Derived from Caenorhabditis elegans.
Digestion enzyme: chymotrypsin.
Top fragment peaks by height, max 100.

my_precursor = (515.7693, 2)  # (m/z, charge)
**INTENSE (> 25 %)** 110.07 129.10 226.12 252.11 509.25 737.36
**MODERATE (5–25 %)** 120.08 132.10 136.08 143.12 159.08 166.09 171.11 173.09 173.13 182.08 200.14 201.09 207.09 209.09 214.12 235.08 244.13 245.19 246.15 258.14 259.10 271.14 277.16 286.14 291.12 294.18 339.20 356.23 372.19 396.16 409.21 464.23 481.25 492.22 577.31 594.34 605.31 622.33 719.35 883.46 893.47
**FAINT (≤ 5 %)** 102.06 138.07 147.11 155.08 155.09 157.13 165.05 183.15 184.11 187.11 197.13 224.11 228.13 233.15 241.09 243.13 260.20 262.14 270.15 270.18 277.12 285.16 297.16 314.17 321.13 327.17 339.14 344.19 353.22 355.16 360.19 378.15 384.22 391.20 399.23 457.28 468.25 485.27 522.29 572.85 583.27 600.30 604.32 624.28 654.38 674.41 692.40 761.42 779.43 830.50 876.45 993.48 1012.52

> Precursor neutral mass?
It is 1029.524 Da, since (m/z − 1.00728) × 2 gives that value.

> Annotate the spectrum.
110.07 is imm(H), 120.08 is imm(F), 166.09 is y1, 224.11 is a2, 235.08 is b2-17, 241.09 is internal NSG-18, 252.11 is b2, 258.14 is internal SGL, 259.10 is internal NSG, 277.16 is y2-17, 294.18 is y2, 321.13 is b3-18, 339.14 is b3, 372.19 is internal NSGL, 378.15 is b4-18, 391.20 is y3-18, 396.16 is b4, 399.23 is internal GLLD, 409.21 is y3, 481.25 is a5, 492.22 is b5-17, 509.25 is b5, 522.29 is y4, 594.34 is a6, 604.32 is b6-18, 605.31 is b6-17, 622.33 is b6, 692.40 is y6, 719.35 is b7-18, 737.36 is b7, 761.42 is y7-18, 779.43 is y7, 876.45 is y8-17, 893.47 is y8

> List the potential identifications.
1. HNSGLLDKF (99%)

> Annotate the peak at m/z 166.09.
m/z 166.09 is assigned as y1, that is, the last residue (F), charge 1+.

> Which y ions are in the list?
y1, y2, y3, y4, y6, y7 and y8.

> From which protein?
UTP--glucose-1-phosphate uridylyltransferase (rml-1, Q9XUS5), residues 244 to 252.

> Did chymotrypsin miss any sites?
2 (after L5 and L6).